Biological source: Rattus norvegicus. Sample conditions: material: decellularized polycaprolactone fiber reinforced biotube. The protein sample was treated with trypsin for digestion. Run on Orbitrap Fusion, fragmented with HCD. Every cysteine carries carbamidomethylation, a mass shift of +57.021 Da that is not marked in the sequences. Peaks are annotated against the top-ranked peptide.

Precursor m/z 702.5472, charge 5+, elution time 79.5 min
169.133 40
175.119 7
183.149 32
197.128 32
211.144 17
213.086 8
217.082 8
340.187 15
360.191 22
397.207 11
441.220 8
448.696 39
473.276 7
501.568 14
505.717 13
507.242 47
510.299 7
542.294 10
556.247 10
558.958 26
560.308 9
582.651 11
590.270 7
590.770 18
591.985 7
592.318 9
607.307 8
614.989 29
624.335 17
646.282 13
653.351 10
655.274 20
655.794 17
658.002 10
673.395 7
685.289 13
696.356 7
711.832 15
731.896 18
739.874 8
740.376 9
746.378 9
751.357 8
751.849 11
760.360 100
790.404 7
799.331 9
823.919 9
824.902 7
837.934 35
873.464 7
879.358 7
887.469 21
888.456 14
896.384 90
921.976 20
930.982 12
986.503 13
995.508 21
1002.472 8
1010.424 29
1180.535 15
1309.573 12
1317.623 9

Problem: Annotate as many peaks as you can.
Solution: {"y(1)": 175.119, "y(3)": 441.220, "y(4)": 556.247, "y(5)": 685.289, "y(6)": 799.331, "y(7)": 896.384, "y(7)^2": 448.696, "y(8)": 1010.424, "y(8)^2": 505.717, "y(10)": 1180.535, "y(10)^2": 590.770, "y(11)": 1309.573, "y(12)^2": 711.832, "y(13)^2": 760.360, "y(13)^3": 507.242, "b(2)": 197.128, "b(3)": 360.191, "b(4)": 473.276, "b(5)": 560.308, "b(6)": 673.395, "b(13)^2": 731.896, "b(15)^2": 837.934, "b(15)^3": 558.958, "b(16)^2": 887.469, "b(16)^3": 591.985, "b(17)^2": 930.982, "b(18)^2": 995.508, "b(19)^3": 696.356, "y(7)-17": 879.358, "y(11)-18^2": 646.282, "y(13)-18^2": 751.357, "y(13)-17^2": 751.849, "b(5)-18": 542.294, "b(17)-18^2": 921.976, "b(18)-18^2": 986.503, "a(2)": 169.133, "int. LP-28": 183.149, "int. LP": 211.144, "int. PD": 213.086, "int. SE": 217.082, "int. EPI": 340.187, "int. PIEG": 397.207, "int. PIEGLN": 624.335, "b(16)^3 isotope": 592.318}

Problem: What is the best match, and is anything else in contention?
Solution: PVYISLPHFLHASPDVSEPIEGLNPNEDEHR, 99%

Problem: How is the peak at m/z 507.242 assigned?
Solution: mz=507.242; ion=y(13)^3; description=the last 13 residues (PIEGLNPNEDEHR), charge 3+